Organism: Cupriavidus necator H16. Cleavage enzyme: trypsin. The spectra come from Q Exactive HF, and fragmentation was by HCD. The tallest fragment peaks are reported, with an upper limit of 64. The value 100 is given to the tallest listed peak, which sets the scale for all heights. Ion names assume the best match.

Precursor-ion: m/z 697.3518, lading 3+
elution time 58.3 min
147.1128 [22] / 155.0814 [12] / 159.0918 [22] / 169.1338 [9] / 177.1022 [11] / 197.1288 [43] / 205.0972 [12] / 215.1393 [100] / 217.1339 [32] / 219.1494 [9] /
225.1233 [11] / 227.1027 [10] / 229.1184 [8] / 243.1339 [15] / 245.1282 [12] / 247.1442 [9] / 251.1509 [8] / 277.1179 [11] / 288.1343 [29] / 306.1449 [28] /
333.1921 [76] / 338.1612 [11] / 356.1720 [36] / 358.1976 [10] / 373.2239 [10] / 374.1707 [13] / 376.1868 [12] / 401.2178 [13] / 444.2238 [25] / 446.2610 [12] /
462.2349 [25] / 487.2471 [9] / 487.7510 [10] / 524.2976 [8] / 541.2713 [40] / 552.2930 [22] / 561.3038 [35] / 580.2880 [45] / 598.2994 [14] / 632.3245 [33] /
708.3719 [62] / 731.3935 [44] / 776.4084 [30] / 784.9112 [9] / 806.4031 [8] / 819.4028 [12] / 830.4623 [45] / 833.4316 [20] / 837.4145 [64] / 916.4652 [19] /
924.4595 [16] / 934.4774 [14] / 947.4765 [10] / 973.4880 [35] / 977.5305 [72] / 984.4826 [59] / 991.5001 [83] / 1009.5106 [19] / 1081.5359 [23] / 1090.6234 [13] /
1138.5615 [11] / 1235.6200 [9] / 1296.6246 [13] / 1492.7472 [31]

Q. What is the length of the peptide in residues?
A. 18 residues.

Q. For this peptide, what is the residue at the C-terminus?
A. K, lysine.

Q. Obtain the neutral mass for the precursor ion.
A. (m/z − 1.00728) × 3 = 2089.034 Da.

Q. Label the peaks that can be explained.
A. y1 (147.1128); y2 (333.1921); y3 (462.2349); y4 (561.3038); y5 (708.3719); y6 (837.4145); y7 (984.4826); y8 (1081.5359); y8++ (541.2713); y9 (1138.5615); y11 (1296.6246); y13 (1492.7472); y16++ (924.4595); b2 (243.1339); b5 (598.2994); b10 (1009.5106); y3-H2O (444.2238); y6-H2O (819.4028); y14-H2O++ (806.4031); b2-H2O (225.1233); b5-H2O (580.2880); b7-H2O (776.4084); b8-H2O (833.4316); b9-H2O (934.4774); b10-H2O (991.5001); b12-H2O (1235.6200); a2 (215.1393); GP internal (155.0814); PV-CO internal (169.1338); PV internal (197.1288); PF-CO internal (217.1339); FV-CO internal (219.1494); VE internal (229.1184); PF internal (245.1282); FV internal (247.1442); FE internal (277.1179); AFH internal (356.1720); PFE internal (374.1707); EFV internal (376.1868); imm W (159.0918)

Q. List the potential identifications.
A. EIAFHPVGTGPFEFVEWK - very high

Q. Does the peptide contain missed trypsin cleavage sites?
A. Missed sites: 0.

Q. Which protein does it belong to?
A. Glutathione-binding protein GsiB (gsiB, A0AAE5ZDG5), residues 181 to 198; the same sequence is also encoded elsewhere (other genes: 1).

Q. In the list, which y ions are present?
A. y1, y2, y3, y4, y5, y6, y7, y8, y9, y11, y13 and y16.